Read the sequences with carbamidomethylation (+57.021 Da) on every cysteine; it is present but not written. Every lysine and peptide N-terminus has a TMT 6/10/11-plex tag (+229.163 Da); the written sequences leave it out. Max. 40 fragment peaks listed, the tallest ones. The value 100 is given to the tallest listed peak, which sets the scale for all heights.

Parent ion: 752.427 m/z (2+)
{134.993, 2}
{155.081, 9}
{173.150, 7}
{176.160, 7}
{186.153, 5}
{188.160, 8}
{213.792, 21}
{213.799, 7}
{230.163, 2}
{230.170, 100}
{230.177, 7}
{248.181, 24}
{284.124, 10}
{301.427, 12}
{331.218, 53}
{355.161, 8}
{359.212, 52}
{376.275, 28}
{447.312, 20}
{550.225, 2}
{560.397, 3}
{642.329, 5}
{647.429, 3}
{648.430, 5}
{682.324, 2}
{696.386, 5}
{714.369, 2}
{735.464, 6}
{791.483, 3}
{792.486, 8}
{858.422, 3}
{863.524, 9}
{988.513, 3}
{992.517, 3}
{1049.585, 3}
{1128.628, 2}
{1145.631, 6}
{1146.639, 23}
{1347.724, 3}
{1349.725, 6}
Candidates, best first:
- EPGEAGSSIAK 99%
Modified residues: only the fixed ones | Molecular formula: C59[13C]8H112N14[15N]2O22 | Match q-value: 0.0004 | Order taken from the database: P2-E4, G6-S7
Fragment matches: tag ion (230.170) | internal PGE (284.124) | a1 (331.218) | internal PGEA (355.161) | b1 (359.212) | y1 (376.275) | y2 (447.312) | y3 (560.397) | b4 (642.329) | y4 (647.429) | y6 (791.483) | y10 (1145.631)

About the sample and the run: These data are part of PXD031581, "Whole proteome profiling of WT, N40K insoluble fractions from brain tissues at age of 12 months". This one is from Mus musculus. Sample details: run type: fraction series; material: hippocampus; time: 12 months of age; extract: RIPA-insoluble fraction (8 M urea, 2% SDS); tmt mix: wild type and N40K transgenic; fraction: 29. Protease: trypsin. Measured on Q Exactive HF (HCD).